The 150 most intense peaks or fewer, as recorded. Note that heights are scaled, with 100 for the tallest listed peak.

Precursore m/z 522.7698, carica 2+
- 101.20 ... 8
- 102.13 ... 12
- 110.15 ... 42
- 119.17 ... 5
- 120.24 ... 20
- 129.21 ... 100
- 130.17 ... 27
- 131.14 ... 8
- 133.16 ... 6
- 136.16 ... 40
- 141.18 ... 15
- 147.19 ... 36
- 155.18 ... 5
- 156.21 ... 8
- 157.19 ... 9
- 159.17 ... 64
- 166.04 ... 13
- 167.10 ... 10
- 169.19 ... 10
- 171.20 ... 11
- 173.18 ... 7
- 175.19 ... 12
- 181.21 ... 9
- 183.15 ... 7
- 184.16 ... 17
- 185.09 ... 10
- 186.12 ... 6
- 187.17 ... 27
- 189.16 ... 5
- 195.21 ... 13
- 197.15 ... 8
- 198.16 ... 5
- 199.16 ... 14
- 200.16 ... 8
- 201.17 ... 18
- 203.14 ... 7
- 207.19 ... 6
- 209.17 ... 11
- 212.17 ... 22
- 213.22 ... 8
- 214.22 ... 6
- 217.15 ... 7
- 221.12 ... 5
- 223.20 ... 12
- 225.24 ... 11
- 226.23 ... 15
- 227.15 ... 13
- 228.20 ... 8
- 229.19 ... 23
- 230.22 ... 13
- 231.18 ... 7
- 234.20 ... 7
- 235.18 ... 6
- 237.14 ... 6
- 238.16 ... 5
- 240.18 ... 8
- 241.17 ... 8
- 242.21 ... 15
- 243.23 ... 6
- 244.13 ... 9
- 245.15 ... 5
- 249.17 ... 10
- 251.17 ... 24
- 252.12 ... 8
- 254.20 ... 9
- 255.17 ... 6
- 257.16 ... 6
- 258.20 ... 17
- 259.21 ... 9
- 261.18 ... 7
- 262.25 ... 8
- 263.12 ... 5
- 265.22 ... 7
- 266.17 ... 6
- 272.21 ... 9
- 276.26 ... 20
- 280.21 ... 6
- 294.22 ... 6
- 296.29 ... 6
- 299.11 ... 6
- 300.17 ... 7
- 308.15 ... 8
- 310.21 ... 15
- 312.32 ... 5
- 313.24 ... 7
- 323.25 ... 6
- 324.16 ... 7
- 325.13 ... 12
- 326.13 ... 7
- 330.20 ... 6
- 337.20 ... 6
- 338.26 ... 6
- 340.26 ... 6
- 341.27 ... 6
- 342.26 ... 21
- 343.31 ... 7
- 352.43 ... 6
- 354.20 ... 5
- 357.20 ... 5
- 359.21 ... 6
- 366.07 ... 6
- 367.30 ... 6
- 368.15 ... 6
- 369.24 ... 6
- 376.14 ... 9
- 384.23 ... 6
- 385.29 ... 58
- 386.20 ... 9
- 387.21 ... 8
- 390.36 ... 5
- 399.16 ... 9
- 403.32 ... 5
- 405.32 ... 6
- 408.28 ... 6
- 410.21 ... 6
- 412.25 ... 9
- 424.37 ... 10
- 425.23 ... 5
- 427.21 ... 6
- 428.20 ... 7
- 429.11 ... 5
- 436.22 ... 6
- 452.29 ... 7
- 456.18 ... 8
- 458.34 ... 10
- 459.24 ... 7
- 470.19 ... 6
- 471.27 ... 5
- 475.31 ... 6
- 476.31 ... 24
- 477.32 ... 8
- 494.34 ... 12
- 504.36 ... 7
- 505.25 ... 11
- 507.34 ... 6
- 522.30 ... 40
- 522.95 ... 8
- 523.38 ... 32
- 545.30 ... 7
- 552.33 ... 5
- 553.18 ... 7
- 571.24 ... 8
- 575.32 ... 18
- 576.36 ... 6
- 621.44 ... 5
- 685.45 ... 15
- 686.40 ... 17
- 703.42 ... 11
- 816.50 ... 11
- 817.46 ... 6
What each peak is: 147.19 -> y1 +K, 276.26 -> y2 +E, 405.32 -> y3 +E, 476.31 -> y4 +A, 575.32 -> y5 +V, 703.42 -> y6 +Q, 816.50 -> y7 +L, 229.19 -> b2 +NN, 342.26 -> b3 +L, 129.21 -> y1-H2O, 258.20 -> y2-H2O, 458.34 -> y4-H2O, 685.45 -> y6-H2O, 686.40 -> y6-NH3, 212.17 -> b2-NH3, 325.13 -> b3-NH3, 452.29 -> b4-H2O, 552.33 -> b5-NH3, 201.17 -> a2, 477.32 -> y4 13C, 576.36 -> y5 13C, 817.46 -> y7 13C
Possible identities:
1. NNLQVAEEK [99%]
Intensity explained: 24%; Protein: Small glutamine-rich tetratricopeptide repeat-containing protein alpha isoform X1 (409909, A0A7M7IGU7); Position in protein: 207-215; Species: Apis mellifera

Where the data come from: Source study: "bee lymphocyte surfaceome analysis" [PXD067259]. Taxonomy: Apis mellifera. Sample conditions: material: hemocytes; extract: cell-surface tryptic shaving peptides. The proteins had been digested by trypsin. Acquisition: HCD on Orbitrap Exploris 240. Expect fragment mass errors of up to 0.5 m/z.